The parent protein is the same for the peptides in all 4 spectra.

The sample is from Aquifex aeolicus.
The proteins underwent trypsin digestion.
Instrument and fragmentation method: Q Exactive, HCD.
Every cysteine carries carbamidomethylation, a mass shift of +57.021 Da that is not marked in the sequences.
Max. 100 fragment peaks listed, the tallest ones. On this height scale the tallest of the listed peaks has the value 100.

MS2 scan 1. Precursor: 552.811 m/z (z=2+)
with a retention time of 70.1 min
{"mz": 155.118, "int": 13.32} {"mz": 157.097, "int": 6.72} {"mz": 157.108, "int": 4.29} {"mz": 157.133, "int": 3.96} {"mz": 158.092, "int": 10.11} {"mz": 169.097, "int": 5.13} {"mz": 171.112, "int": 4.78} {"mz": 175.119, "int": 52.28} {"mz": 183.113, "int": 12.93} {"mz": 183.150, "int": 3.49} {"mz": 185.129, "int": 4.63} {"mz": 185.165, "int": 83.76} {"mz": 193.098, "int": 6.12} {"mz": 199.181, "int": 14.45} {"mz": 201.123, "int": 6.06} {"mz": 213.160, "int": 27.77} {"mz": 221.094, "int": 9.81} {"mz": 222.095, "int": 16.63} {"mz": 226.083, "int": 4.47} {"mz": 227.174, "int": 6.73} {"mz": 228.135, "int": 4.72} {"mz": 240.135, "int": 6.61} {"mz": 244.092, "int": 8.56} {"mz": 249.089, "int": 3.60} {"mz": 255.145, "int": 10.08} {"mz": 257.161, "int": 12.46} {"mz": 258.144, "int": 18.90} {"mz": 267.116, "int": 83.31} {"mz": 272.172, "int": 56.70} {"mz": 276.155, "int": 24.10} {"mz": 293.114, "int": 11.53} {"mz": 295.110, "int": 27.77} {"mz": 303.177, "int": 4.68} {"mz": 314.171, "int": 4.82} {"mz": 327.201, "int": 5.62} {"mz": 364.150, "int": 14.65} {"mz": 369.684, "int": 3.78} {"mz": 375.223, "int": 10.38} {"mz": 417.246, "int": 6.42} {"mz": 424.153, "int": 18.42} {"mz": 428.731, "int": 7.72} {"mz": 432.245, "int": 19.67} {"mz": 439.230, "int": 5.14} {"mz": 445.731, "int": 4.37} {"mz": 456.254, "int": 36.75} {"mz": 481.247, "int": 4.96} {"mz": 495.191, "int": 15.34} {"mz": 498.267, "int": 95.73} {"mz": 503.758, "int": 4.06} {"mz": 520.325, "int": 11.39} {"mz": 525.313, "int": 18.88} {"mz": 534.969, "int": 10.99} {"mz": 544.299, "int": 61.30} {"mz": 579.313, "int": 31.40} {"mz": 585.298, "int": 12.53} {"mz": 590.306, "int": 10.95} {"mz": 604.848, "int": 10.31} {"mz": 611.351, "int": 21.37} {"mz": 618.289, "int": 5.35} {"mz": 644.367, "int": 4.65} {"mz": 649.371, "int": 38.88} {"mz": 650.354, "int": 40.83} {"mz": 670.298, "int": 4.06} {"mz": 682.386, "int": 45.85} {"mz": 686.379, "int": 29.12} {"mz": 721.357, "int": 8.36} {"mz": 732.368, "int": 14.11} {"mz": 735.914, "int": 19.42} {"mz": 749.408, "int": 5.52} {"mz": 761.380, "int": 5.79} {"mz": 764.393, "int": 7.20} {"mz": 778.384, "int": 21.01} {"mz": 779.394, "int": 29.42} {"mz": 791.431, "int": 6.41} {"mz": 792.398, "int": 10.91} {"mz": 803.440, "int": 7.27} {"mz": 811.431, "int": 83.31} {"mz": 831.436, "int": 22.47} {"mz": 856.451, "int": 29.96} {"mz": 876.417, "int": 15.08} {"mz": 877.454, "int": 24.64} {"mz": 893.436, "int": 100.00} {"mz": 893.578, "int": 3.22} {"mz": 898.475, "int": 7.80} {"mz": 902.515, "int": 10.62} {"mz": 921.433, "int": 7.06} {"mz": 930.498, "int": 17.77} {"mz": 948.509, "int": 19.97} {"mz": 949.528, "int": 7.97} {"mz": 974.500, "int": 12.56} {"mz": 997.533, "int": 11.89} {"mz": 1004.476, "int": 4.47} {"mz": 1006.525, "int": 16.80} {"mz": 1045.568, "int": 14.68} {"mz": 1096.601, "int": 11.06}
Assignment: RALDEFVVR
P(correct): 0.99
Peak assignments: 157.108 y1-H2O+ | 158.092 y1-NH3+ | 175.119 y1+ | 257.161 y2-NH3+ | 439.230 b4-NH3+ | 456.254 b4+ | 520.325 y4+ | 544.299 parent-NH3++ | 585.298 b5+ | 649.371 y5+ | 732.368 b6+ | 764.393 y6+ | 803.440 a7+ | 831.436 b7+ | 902.515 a8+ | 930.498 b8+ | 948.509 y8+
Probable second peptide in the scan: VLNEAFGVEK (2+), giving 213.160 b2+ | 276.155 y2+ | 327.201 b3+ | 375.223 y3+ | 432.245 y4+ | 579.313 y5+ | 650.354 y6+ | 779.394 y7+ | 893.436 y8+ | 1006.525 y9+

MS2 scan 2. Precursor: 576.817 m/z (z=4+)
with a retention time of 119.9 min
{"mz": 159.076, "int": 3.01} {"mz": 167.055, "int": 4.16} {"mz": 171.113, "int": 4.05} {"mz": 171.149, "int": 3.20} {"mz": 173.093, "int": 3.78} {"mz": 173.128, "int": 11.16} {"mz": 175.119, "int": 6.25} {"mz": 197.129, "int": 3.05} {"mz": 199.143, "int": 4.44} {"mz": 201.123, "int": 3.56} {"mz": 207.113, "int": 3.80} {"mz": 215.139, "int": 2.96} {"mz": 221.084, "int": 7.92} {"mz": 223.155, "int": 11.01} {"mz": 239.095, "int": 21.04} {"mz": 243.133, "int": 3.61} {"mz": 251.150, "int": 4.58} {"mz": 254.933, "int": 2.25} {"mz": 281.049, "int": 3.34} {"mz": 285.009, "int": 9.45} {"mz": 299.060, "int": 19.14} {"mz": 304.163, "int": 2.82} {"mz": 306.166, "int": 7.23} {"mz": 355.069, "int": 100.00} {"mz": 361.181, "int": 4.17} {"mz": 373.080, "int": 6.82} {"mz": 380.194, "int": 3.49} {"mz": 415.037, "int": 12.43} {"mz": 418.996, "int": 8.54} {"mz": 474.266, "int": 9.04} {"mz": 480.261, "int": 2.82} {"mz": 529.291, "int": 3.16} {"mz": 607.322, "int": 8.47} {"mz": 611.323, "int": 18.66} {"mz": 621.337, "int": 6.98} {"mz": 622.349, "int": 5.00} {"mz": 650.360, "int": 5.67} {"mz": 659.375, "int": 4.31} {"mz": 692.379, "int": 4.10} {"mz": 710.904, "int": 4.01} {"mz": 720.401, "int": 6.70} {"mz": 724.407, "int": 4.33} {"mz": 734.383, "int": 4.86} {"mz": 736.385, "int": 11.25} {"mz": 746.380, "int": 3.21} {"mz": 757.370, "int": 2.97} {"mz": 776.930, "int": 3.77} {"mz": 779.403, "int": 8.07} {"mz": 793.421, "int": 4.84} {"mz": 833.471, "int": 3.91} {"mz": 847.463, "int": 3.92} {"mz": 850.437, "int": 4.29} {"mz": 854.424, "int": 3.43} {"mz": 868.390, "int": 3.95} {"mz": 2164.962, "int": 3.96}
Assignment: HIEVQILGDKYGNIIHLGER
P(correct): 0.99
Peak assignments: 175.119 y1+ | 223.155 a2+ | 251.150 b2+ | 304.163 y2+ | 306.166 y5++ | 361.181 y3+ | 380.194 b3+ | 474.266 y4+ | 607.322 b5+ | 611.323 y5+ | 650.360 y11++ | 720.401 b6+ | 724.407 y6+ | 734.383 b13++ | 736.385 y13++ | 847.463 b15++

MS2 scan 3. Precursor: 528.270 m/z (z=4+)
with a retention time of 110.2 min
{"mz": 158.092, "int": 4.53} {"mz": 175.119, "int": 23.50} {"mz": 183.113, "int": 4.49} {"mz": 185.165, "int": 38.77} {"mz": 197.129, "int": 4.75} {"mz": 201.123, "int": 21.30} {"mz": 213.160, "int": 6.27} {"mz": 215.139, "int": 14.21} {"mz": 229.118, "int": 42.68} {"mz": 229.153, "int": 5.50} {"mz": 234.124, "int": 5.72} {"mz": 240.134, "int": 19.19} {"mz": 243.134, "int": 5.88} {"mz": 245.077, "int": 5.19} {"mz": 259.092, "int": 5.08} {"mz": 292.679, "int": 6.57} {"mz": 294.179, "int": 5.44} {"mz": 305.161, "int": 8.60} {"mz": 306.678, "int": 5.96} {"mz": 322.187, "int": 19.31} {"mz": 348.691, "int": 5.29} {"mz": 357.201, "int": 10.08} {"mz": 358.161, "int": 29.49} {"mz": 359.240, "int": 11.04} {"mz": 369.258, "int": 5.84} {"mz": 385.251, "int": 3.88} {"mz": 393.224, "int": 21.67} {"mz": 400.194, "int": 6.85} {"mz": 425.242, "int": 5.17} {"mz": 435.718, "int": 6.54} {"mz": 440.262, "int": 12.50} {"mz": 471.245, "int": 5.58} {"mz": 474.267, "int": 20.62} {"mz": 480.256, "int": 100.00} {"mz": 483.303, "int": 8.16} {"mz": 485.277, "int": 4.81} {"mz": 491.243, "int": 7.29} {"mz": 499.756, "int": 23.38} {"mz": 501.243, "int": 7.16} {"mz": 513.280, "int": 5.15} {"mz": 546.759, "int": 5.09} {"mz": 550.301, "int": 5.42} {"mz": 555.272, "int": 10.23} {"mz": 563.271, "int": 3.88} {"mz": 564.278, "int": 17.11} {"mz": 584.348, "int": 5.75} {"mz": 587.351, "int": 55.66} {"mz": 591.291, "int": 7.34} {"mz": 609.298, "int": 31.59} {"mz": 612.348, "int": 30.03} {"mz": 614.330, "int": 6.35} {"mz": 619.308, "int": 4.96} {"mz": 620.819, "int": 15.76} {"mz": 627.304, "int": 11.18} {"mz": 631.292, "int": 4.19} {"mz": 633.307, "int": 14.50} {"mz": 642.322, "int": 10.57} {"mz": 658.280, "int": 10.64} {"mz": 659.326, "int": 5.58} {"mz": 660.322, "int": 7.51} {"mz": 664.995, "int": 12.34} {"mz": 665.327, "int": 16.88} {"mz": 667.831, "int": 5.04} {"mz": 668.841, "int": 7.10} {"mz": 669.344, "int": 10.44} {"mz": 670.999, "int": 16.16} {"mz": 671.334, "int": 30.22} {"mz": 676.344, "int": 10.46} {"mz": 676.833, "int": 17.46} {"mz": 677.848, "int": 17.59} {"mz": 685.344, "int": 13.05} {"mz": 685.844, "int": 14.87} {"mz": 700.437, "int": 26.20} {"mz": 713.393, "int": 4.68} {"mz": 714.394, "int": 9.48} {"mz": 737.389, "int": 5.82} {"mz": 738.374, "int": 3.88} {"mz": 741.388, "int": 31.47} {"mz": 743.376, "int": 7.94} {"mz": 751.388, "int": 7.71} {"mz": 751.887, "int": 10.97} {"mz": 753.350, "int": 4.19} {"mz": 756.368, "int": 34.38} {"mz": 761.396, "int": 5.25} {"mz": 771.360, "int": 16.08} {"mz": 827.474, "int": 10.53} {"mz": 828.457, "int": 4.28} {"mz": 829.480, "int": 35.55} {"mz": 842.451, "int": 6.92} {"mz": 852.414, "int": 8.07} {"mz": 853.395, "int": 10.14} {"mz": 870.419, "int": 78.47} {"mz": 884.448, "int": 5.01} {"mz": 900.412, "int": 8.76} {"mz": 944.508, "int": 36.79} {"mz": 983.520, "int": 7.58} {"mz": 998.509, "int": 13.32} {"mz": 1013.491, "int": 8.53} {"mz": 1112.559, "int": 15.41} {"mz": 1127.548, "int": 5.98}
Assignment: VIRNEEELEKNFESAFR
P(correct): 0.99
Peak assignments: 158.092 y1-NH3+ | 175.119 y1+ | 185.165 a2+ | 213.160 b2+ | 215.139 internal-EL-CO | 243.134 internal-EL | 259.092 internal-EE | 305.161 y2-NH3+ | 306.678 b5++ | 322.187 y2+ | 369.258 b3+ | 393.224 y3+ | 400.194 internal-RNE | 435.718 b7++ | 480.256 y4+ | 483.303 b4+ | 491.243 y8-NH3++ | 499.756 y8++ | 513.280 internal-IRNE | 555.272 y9-H2O++ | 564.278 y9++ | 584.348 a5+ | 591.291 y5-H2O+ | 609.298 y5+ | 612.348 b5+ | 633.307 y15+++ | 668.841 b11-H2O++ | 669.344 b11-NH3++ | 670.999 y16+++ | 671.334 y16+++ isotope | 676.833 y11-NH3++ | 677.848 b11++ | 685.344 y11++ | 685.844 y11++ isotope | 713.393 a6+ | 741.388 b6+ | 751.388 b12++ | 751.887 b12++ isotope | 756.368 y6+ | 852.414 b7-H2O+ | 983.520 b8+ | 998.509 y8+ | 1112.559 b9+ | 1127.548 y9+

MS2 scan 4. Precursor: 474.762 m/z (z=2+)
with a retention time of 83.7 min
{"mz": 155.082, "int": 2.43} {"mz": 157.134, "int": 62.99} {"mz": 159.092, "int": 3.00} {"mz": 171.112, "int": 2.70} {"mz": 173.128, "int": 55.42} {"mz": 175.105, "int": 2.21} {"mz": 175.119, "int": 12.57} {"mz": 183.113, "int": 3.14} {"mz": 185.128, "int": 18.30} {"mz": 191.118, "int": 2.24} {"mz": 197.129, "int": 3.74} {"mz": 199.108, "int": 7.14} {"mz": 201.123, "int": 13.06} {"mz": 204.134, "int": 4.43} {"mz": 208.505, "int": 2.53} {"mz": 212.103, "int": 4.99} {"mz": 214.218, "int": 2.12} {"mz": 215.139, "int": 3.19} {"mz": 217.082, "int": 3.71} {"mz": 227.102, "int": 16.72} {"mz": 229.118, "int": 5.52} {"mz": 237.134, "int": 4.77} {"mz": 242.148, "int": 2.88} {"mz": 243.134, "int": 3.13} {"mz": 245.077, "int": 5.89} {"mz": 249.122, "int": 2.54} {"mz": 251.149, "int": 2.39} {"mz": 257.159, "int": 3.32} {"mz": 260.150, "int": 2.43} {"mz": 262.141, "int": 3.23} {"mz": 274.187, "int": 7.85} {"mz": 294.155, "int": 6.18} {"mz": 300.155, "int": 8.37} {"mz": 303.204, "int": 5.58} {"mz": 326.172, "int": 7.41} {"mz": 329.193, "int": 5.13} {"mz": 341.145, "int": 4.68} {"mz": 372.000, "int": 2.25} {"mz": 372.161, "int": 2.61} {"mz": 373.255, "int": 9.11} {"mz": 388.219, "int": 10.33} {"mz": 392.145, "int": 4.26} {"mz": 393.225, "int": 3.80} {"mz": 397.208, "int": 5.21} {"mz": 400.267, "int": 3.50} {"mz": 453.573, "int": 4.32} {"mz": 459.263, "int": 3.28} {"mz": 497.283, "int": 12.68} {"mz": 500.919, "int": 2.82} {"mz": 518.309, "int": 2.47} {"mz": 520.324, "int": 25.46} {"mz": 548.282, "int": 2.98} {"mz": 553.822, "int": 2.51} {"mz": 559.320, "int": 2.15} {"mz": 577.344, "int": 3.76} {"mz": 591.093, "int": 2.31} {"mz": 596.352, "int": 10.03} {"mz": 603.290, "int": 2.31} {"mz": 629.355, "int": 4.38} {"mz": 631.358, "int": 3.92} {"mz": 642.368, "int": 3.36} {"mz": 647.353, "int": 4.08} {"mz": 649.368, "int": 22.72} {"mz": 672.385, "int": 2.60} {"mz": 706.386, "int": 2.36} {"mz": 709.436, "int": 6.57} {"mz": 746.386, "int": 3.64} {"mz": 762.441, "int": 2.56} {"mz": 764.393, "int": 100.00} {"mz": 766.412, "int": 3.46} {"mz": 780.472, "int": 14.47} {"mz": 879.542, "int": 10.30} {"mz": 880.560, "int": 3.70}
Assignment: ALDEFVVR
P(correct): 0.99
Peak assignments: 157.134 a2+ | 175.119 y1+ | 185.128 b2+ | 217.082 internal-DE-CO | 229.118 internal-LD | 245.077 internal-DE | 257.159 y2-NH3+ | 274.187 y2+ | 300.155 b3+ | 373.255 y3+ | 392.145 internal-DEF | 520.324 y4+ | 631.358 y5-H2O+ | 649.368 y5+ | 746.386 y6-H2O+ | 764.393 y6+
Probable second peptide in the scan: SLNPEVAIVGHVGK (3+), giving 201.123 b2+ | 204.134 y2+ | 303.204 y3+ | 497.283 y5+ | 596.352 y6+ | 709.436 y7+ | 780.472 y8+ | 879.542 y9+

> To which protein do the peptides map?
Biotin carboxylase (accC2, O67449).

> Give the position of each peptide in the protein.
VIRNEEELEKNFESAFR (169-185), HIEVQILGDKYGNIIHLGER (207-226), RALDEFVVR (405-413), ALDEFVVR (406-413).

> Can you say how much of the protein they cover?
46 of the 477 residues, or 10%.